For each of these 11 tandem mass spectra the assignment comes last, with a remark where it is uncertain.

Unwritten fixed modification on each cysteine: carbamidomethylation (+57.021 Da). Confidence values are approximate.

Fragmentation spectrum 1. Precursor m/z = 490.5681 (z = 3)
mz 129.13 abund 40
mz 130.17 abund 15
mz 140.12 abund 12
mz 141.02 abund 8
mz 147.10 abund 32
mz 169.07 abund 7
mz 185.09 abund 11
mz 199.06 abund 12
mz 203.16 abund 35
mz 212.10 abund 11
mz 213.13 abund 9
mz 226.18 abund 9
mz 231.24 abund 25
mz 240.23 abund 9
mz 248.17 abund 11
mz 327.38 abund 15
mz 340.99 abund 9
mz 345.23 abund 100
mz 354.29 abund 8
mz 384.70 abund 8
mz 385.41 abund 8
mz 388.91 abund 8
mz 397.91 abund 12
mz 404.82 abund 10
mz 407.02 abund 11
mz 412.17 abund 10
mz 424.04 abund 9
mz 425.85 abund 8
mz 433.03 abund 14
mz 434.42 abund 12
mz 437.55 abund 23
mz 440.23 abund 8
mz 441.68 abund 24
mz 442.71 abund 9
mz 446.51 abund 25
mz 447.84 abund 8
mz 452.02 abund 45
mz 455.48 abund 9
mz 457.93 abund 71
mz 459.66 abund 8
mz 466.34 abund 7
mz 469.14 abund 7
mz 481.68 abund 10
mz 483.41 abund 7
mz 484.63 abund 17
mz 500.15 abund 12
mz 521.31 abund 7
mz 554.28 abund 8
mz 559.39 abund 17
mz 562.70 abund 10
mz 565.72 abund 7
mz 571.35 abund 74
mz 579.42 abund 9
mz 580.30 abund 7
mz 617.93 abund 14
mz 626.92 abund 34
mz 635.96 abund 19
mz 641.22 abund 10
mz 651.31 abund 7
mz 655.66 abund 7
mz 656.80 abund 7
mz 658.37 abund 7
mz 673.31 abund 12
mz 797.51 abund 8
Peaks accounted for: y1 +K = 147.10, y2 +T = 248.17, y3 +P = 345.23, y5 +TL = 559.39, y6 +N = 673.31, b3 +TET(+79.97) = 412.17, b6 +QEK = 797.51, y1-H2O = 129.13, y4-H2O = 440.23, y11-H3PO4²⁺ = 635.96, b5-H2O = 651.31, b9-H2O²⁺ = 554.28, a2 = 203.16, y10-H3PO4²⁺ or b5-H3PO4 = 571.35, precursor-H3PO4³⁺ = 457.93, precursor-H2O³⁺ = 484.63
Suggested sequence: TET(+79.97)QEKNTLPTK
Probability: 55%
Competing matches: T(+79.97)ETQEKNTLPTK 40%

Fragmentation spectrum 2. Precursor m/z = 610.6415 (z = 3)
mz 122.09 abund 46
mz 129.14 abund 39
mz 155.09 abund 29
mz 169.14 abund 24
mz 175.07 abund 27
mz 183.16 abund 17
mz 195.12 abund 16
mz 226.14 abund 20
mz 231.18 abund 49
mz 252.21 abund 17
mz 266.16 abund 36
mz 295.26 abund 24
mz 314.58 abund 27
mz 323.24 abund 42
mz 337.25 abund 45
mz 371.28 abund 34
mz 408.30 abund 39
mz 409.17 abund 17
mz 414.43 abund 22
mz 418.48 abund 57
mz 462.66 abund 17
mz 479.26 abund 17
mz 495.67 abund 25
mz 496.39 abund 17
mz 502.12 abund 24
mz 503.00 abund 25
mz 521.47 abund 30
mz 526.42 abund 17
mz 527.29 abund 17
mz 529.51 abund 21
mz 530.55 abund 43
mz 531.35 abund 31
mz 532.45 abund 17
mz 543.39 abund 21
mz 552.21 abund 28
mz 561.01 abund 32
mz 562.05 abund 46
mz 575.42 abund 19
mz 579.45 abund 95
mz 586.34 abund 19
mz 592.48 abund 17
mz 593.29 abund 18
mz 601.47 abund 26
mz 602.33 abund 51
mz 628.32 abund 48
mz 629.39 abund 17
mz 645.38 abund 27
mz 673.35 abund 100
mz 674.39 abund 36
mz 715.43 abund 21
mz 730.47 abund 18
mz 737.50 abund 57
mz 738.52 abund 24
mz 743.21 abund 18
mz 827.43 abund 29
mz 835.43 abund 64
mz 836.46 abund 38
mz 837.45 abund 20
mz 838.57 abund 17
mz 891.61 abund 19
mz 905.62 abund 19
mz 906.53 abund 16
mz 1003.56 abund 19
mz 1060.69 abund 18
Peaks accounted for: y1 +R = 175.07, y3 +PV = 371.28, y7 = 835.43, y7²⁺ = 418.48, y9 +PA = 1003.56, y10 +G = 1060.69, y11²⁺ +P = 579.45, b2 +GH = 195.12, b3 +A = 266.16, b7 = 602.33, b8 +A = 673.35, b8²⁺ = 337.25, b10 +PG = 827.43, b10²⁺ = 414.43, b11²⁺ +P = 462.66, b16²⁺ = 730.47, y5-H3PO4 = 527.29, y7-H3PO4 = 737.50, y13-H3PO4²⁺ = 601.47, a8 = 645.38, y11-H3PO4²⁺ or y10²⁺ = 530.55, b8 13C = 674.39, y7 13C = 836.46
Suggested sequence: GHAPPAAAPGPAPLSS(+79.97)PVR
Probability: 85%
Competing matches: GHAPPAAAPGPAPLS(+79.97)SPVR 15%

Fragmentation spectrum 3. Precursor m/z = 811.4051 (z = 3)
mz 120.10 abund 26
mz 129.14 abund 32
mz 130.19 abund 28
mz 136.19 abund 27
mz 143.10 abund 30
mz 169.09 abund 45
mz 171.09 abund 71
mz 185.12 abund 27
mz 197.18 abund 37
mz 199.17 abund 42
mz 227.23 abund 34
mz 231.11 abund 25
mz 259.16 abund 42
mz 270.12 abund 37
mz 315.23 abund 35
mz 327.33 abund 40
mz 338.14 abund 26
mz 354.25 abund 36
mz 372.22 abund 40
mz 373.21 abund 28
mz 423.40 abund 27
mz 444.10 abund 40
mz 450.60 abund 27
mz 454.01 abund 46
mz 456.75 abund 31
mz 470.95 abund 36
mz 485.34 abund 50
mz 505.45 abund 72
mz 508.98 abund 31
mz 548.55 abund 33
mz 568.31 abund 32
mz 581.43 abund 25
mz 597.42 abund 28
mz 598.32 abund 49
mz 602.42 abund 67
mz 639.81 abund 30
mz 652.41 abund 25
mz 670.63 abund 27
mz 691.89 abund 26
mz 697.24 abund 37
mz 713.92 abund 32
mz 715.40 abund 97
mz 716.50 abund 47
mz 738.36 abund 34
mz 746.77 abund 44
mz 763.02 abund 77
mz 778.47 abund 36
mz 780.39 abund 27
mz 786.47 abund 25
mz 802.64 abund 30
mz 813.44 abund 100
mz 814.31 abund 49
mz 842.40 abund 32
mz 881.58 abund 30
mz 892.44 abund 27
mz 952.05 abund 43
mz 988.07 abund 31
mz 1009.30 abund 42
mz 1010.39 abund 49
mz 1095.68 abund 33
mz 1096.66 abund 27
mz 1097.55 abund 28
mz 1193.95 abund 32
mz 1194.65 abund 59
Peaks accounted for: y3 +PAK = 315.23, y7 = 813.44, y9²⁺ +PV = 505.45, y11²⁺ +PS = 597.42, b2 +EE = 259.16, b3 +I = 372.22, b4 +I = 485.34, b5 +L = 598.32, b8²⁺ +TEA = 450.60, y1-H2O = 129.14, y7-H3PO4 = 715.40, b3-H2O = 354.25, a2 = 231.11, precursor-H3PO4³⁺ = 778.47, imm. F = 120.10, y7-H3PO4 13C = 716.50, y7 13C = 814.31
Suggested sequence: EEIILTEAAAPTPSPVPSFS(+79.97)PAK
Probability: 90%
Competing matches: EEIILTEAAAPTPSPVPS(+79.97)FSPAK 5%

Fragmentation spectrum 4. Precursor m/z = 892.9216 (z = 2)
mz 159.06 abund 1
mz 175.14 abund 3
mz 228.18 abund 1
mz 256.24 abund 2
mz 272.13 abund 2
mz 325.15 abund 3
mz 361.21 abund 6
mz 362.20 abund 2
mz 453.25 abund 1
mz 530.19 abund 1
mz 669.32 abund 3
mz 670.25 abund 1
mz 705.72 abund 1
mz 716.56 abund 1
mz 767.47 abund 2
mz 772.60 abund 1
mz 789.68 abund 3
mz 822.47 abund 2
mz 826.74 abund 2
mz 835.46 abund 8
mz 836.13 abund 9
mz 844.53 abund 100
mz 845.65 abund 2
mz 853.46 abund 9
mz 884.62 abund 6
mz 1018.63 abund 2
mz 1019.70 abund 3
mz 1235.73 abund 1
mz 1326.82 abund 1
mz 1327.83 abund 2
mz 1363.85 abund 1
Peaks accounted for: no ion series assigned
Suggested sequence: no confident match

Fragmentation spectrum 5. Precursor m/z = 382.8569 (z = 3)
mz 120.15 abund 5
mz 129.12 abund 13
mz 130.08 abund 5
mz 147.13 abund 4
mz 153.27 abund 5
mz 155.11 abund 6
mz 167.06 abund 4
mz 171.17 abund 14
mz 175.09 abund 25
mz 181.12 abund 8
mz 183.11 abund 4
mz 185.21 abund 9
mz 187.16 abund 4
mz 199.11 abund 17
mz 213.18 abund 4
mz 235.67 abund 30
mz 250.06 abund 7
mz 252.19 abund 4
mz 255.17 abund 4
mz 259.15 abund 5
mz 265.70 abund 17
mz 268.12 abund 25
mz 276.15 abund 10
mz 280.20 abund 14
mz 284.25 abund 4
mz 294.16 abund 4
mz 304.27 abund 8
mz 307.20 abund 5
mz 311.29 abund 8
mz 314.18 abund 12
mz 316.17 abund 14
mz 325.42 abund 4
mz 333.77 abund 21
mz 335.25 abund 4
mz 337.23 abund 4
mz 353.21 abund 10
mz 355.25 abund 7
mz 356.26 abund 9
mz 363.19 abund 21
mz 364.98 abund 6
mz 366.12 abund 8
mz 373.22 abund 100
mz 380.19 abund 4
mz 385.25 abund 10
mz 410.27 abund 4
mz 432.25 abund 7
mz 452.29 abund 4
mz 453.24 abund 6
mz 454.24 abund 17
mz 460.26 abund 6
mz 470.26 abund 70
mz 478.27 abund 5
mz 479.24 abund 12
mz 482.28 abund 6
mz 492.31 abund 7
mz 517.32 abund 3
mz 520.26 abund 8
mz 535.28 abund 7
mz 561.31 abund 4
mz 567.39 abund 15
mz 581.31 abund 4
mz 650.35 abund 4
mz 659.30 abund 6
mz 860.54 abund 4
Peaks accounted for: y1 +R = 175.09, y2 +T = 276.15, y3 +P = 373.22, y4 +P = 470.26, y4²⁺ = 235.67, b2 +TP = 199.11, b3 +S(+79.97) = 366.12, b4 +L = 479.24, y2-NH3 = 259.15, y3-H2O = 355.25, y3-NH3 = 356.26, y4-H2O = 452.29, y4-NH3 = 453.24, y6-H2O = 650.35, b2-H2O = 181.12, b3-H3PO4 = 268.12, b5-H3PO4 = 478.27, b6-H2O = 659.30, a2 = 171.17
Suggested sequence: TPS(+79.97)LPTPPTR
Probability: 65%
Competing matches: T(+79.97)PSLPTPPTR 30%

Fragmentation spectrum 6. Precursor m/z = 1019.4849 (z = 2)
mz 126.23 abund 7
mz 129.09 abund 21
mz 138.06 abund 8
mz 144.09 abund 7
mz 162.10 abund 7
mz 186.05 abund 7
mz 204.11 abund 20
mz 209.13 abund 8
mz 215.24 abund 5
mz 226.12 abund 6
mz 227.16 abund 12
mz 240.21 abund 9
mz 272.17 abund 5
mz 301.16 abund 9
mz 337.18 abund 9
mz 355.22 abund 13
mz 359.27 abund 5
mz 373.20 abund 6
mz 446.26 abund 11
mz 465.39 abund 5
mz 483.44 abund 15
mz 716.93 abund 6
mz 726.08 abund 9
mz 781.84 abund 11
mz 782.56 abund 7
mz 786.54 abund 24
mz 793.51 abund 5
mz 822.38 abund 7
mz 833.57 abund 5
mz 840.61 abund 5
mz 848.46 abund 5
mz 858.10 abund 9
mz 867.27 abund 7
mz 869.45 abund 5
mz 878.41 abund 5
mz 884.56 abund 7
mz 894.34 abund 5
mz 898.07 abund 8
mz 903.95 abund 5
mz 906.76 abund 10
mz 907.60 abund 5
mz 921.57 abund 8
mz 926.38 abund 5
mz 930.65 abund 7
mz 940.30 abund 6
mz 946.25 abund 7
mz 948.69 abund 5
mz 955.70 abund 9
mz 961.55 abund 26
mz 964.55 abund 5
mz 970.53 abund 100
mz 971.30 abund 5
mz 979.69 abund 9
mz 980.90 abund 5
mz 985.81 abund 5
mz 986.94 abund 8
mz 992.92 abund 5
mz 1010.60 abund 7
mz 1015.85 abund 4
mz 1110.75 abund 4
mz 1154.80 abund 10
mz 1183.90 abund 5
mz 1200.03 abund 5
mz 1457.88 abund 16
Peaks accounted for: y2 +PR = 272.17, y3 +S = 359.27, y4 +S = 446.26, y7 +PQD = 786.54, y17²⁺ = 955.70, b2 +KP = 226.12, b3 +E = 355.22, b4 +K = 483.44, b7 +PLF = 840.61, y9-H3PO4 = 926.38, y14-H3PO4 = 1457.88, y15-H3PO4²⁺ = 793.51, y16-H3PO4²⁺ = 858.10, y16-H2O²⁺ = 898.07, b2-NH3 = 209.13, b3-H2O = 337.18, b4-H2O = 465.39, b11-H3PO4 = 1154.80, y17-H3PO4²⁺ or y16²⁺ = 906.76, precursor-H3PO4²⁺ = 970.53, precursor-H2O²⁺ = 1010.60
Suggested sequence: KPEKPLFSSAS(+79.97)PQDSSPR
Probability: 85%
Competing matches: KPEKPLFSS(+79.97)ASPQDSSPR 10%; KPEKPLFS(+79.97)SASPQDSSPR 5%

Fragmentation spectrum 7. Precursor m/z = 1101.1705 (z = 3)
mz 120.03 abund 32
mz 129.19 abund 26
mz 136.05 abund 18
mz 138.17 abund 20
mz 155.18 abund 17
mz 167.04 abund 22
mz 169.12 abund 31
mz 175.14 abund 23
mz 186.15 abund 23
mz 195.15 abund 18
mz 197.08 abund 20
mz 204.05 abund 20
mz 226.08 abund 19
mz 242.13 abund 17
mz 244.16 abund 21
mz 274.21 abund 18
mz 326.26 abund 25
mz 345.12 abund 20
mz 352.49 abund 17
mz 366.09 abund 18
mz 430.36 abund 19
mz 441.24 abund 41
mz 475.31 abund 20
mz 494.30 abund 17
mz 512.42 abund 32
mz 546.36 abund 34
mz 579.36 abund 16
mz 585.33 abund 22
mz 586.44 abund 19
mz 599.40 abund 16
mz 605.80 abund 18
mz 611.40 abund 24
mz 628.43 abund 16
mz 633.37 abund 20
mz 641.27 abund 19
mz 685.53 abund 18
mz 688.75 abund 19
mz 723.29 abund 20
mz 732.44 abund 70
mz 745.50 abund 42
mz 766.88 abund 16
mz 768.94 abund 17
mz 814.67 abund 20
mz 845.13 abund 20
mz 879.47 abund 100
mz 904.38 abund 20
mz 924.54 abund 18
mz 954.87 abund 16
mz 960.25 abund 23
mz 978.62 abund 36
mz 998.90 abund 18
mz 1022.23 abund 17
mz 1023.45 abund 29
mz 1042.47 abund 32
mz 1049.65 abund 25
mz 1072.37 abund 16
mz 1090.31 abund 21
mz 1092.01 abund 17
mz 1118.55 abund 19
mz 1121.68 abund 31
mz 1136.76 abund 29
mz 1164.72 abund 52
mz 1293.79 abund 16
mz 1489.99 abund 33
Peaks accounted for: y4 = 475.31, y5 +A = 546.36, y7 +GE = 732.44, y8 +F = 879.47, y9 +V = 978.62, y10 +A = 1049.65, y11 +D = 1164.72, y12 +E = 1293.79, y14 +PV = 1489.99, y14²⁺ = 745.50, b10 = 1121.68, y1-H2O = 129.19, b7-H3PO4 = 723.29, b9-H3PO4 = 924.54, b10-H3PO4 = 1023.45, b10-H3PO4²⁺ = 512.42, imm. F = 120.03
Suggested sequence: KS(+79.97)S(+79.97)TGSISNVLFSTQDPVEDAVFGEATNLK
Probability: 20%
Competing matches: KS(+79.97)ST(+79.97)GSISNVLFSTQDPVEDAVFGEATNLK 10%; KSS(+79.97)T(+79.97)GSISNVLFSTQDPVEDAVFGEATNLK 10%; KS(+79.97)STGS(+79.97)ISNVLFSTQDPVEDAVFGEATNLK 10%

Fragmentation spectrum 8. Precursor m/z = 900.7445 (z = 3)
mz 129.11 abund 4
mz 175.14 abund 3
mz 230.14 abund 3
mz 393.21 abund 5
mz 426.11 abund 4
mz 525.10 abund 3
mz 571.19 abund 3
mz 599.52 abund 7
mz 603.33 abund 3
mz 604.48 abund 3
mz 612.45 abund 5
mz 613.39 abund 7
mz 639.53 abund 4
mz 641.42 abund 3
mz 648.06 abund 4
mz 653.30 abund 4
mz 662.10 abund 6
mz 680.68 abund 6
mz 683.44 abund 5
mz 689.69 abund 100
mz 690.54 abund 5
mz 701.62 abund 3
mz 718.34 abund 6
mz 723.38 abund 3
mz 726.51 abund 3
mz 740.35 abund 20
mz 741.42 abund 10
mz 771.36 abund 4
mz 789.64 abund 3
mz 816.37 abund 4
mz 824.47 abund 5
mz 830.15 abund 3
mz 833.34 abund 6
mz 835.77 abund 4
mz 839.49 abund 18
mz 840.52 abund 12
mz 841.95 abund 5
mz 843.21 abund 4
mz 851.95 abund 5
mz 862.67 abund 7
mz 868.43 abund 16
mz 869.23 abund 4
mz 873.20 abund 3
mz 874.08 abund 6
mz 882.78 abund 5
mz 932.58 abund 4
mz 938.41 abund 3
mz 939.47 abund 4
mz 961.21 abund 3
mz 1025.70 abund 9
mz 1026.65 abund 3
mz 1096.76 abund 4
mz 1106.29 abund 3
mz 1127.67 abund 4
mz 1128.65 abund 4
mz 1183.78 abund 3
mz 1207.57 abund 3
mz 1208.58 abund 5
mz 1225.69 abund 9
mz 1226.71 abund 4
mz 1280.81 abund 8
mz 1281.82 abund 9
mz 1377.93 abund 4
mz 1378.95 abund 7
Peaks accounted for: y1 +R = 175.14, y6 = 612.45, y7 +A = 683.44, y8 +G = 740.35, y9 +V = 839.49, y11 +SV = 1025.70, y13 +SA = 1183.78, y14 +P = 1280.81, y15 +P = 1377.93, y15²⁺ = 689.69, b6 = 816.37, b3-H3PO4 = 393.21, b5-H3PO4 = 603.33, b6-H3PO4 = 718.34, b10-H3PO4 = 1225.69, b10-H3PO4²⁺ = 613.39, b14-H3PO4²⁺ = 789.64, b16-H3PO4²⁺ = 882.78, precursor-H3PO4³⁺ = 868.43, y8 13C = 741.42, y9 13C = 840.52, y11 13C = 1026.65, b10-H3PO4 13C = 1226.71
Suggested sequence: S(+79.97)RS(+79.97)PLDKDTYPPSASVVGASVGGHR
Probability: 99%
Competing matches: none

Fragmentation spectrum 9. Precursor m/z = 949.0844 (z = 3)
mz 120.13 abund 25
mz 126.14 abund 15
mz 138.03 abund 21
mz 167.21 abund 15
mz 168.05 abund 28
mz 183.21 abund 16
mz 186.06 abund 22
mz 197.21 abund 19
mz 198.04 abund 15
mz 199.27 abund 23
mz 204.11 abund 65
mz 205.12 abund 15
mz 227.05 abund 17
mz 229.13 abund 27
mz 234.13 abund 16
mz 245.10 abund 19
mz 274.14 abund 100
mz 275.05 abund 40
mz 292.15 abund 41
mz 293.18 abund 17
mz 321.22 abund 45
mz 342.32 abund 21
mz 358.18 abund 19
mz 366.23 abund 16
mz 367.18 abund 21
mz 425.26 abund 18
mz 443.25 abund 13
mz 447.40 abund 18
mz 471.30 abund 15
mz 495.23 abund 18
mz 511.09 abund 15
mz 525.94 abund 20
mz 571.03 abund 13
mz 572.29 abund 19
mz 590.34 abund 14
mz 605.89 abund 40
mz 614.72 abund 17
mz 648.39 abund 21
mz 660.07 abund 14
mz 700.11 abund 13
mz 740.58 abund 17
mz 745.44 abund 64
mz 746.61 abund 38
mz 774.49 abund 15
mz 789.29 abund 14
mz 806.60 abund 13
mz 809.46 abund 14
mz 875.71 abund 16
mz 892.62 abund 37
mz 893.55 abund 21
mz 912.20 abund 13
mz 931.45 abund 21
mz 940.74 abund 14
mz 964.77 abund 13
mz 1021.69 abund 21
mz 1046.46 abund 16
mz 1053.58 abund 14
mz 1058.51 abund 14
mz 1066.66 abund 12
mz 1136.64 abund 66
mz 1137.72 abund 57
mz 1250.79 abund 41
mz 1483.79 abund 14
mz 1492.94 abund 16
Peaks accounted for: y2 +SK = 234.13, y3 +S = 321.22, y5²⁺ +LI = 274.14, y6 +T = 648.39, y7 +P = 745.44, y8 +F = 892.62, y9 +E = 1021.69, y10 +D = 1136.64, b4-H2O = 443.25, b5-H2O = 590.34, b9-H3PO4 = 1046.46, b14-H3PO4²⁺ = 806.60, imm. F = 120.13, y8 13C = 893.55, y10 13C = 1137.72
Suggested sequence: ETETFSDS(+79.97)S(+79.97)PIEIIDEFPTLISSK
Probability: 25%
Competing matches: ETETFS(+79.97)DSS(+79.97)PIEIIDEFPTLISSK 15%; ET(+79.97)ETFSDSS(+79.97)PIEIIDEFPTLISSK 15%; ETET(+79.97)FSDSS(+79.97)PIEIIDEFPTLISSK 15%

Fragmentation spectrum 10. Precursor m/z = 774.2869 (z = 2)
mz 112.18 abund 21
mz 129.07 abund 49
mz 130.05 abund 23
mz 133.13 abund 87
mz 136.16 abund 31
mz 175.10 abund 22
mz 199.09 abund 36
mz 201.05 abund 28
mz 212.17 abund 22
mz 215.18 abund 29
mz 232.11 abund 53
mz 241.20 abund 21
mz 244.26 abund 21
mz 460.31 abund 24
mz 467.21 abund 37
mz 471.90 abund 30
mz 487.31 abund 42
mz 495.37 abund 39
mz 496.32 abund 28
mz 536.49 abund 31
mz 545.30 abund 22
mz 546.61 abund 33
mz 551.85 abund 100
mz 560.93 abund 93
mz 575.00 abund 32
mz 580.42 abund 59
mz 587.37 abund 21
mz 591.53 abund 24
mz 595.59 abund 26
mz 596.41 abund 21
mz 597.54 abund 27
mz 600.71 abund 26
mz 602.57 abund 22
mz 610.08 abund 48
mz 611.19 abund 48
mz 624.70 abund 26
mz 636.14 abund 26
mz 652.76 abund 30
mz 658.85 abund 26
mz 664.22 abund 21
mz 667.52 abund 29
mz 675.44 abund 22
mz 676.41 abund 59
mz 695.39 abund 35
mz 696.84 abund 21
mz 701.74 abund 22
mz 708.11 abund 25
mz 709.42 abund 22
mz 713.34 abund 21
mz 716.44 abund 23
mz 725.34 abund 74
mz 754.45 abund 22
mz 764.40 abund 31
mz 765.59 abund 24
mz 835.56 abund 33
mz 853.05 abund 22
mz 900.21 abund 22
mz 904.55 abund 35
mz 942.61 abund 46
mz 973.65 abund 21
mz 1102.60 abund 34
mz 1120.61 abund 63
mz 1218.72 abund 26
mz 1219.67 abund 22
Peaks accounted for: y1 +N = 133.13, y2 +V = 232.11, y7 = 853.05, b2 +IS = 201.05, b4 +HE = 467.21, b5 +L = 580.42, b6 +D = 695.39, y2-NH3 = 215.18, b7-H3PO4 = 764.40, b8-H3PO4 = 835.56, b10-H3PO4²⁺ = 545.30, b11-H3PO4²⁺ = 610.08, precursor-H3PO4²⁺ = 725.34
Suggested sequence: ISHELDS(+79.97)AS(+79.97)SEVN
Probability: 85%
Competing matches: ISHELDS(+79.97)ASS(+79.97)EVN 10%

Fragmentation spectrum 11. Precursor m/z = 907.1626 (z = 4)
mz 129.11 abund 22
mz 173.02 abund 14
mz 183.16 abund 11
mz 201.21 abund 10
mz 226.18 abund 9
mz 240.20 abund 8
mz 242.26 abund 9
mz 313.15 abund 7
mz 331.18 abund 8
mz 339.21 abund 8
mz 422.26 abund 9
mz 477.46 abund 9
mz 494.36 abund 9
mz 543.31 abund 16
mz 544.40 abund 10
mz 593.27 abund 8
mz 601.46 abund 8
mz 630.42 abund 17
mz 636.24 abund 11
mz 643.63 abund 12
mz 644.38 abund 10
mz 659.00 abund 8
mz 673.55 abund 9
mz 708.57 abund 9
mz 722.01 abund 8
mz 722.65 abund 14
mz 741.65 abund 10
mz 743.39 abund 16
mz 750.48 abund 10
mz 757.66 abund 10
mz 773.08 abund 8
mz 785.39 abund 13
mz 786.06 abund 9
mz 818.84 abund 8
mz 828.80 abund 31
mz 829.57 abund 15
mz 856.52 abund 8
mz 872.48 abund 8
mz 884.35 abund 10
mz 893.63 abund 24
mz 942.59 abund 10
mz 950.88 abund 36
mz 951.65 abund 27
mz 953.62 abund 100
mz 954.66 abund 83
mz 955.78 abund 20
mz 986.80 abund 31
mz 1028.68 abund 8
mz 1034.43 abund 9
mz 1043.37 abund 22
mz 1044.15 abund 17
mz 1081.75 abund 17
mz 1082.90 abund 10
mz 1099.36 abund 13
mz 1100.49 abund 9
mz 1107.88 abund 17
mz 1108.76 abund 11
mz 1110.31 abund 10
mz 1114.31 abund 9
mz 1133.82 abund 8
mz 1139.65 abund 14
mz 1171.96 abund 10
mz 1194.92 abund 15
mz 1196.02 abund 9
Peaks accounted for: y5 = 543.31, y6 +S = 630.42, y7 +I = 743.39, y8 +L = 856.52, y9 +P = 953.62, y9²⁺ = 477.46, y10 +K = 1081.75, y11 +L = 1194.92, y14²⁺ +SSI = 741.65, y16²⁺ +SS = 828.80, y18²⁺ +DE = 950.88, y20²⁺ +NA = 1043.37, b2 +IS = 201.21, b2-H2O = 183.16, b10-H3PO4²⁺ = 601.46, b12-H3PO4²⁺ = 722.65, b15-H3PO4²⁺ = 872.48, y10 13C = 1082.90, y11 13C = 1196.02
Suggested sequence: ISENYS(+79.97)DKS(+79.97)DIENADESSSSILKPLISPAAER
Probability: 60%
Competing matches: IS(+79.97)ENYSDKS(+79.97)DIENADESSSSILKPLISPAAER 10%; IS(+79.97)ENYS(+79.97)DKSDIENADESSSSILKPLISPAAER 10%

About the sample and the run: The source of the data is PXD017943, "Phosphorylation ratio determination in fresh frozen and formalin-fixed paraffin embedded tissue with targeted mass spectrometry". This sample is of Homo sapiens origin. Tissue sections lysed in Rapigest (FFPE after xylene/ethanol deparaffinisation, 90°C), reduced, alkylated, trypsin digested, spiked with SIL peptides, C18 desalted and Fe-NTA enriched on AssayMAP Bravo; PRM on Orbitrap Fusion Lumos. Spectrometer: Orbitrap Fusion Lumos. Low-resolution MS/MS; allow 0.5 m/z on fragment masses.